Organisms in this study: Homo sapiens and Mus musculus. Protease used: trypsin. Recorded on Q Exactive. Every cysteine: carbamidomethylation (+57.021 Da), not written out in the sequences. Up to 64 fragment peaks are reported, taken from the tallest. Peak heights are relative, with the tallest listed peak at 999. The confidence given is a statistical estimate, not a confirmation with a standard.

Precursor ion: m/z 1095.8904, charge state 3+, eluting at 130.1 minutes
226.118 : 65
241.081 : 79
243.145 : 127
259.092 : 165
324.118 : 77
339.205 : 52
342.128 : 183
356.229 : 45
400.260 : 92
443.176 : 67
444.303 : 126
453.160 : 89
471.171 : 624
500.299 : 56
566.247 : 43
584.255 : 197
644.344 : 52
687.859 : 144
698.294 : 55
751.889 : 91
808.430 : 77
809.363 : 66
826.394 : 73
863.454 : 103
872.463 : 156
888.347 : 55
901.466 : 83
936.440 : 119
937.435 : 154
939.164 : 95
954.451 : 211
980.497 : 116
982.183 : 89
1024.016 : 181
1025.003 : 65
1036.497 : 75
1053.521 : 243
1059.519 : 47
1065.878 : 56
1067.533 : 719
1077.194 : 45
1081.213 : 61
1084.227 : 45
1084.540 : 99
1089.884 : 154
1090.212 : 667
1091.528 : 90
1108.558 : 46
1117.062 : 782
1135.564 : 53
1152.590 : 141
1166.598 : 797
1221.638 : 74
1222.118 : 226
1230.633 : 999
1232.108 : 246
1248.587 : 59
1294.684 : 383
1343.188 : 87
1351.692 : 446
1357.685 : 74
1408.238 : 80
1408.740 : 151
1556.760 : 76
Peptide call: (-17.03)-QTEELNKQVVSSSEQLQSCQAEIIELRR
Confidence: 90%
PTMs: cyclisation to pyroglutamate on the N-terminus | Molecular formula: C136H229N41O51S | Precursor error: +5.7 ppm | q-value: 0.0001 | Stretches of unproven order: Q1-E3, S13-E14, C19-Q20, A21-E22, I23-E25, L26-R28
Peaks accounted for: 241.081 int(EE-H2O) | 243.145 int(NK) | 259.092 int(EE) | 324.118 b3-H2O | 342.128 b3 | 356.229 int(LNK) | 400.260 y6 2+ | 443.176 a4 | 444.303 y3 | 453.160 b4-H2O | 471.171 b4 | 500.299 y8 2+ | 566.247 b5-H2O | 584.255 b5 | 644.344 y10 2+ | 687.859 y11 2+ | 698.294 b6 | 751.889 y12 2+ | 808.430 y13 2+ | 809.363 b7-NH3 | 826.394 b7 | 863.454 y14-H2O 2+ | 872.463 y14 2+ | 936.440 b8-H2O | 954.451 b8 | 980.497 y16 2+ | 1024.016 y17 2+ | 1036.497 b9-NH3 | 1053.521 b9 | 1067.533 y18 2+ | 1089.884 prec-H2O 3+ | 1090.212 prec-NH3 3+ | 1108.558 y19-NH3 2+ | 1117.062 y19 2+ | 1135.564 b10-NH3 | 1152.590 b10 | 1166.598 y20 2+ | 1222.118 y21-NH3 2+ | 1230.633 y21 2+ | 1294.684 y22 2+ | 1343.188 y23-NH3 2+ | 1351.692 y23 2+ | 1357.685 y11-NH3 | 1408.238 y24 2+ | 1408.740 y24 2+ iso1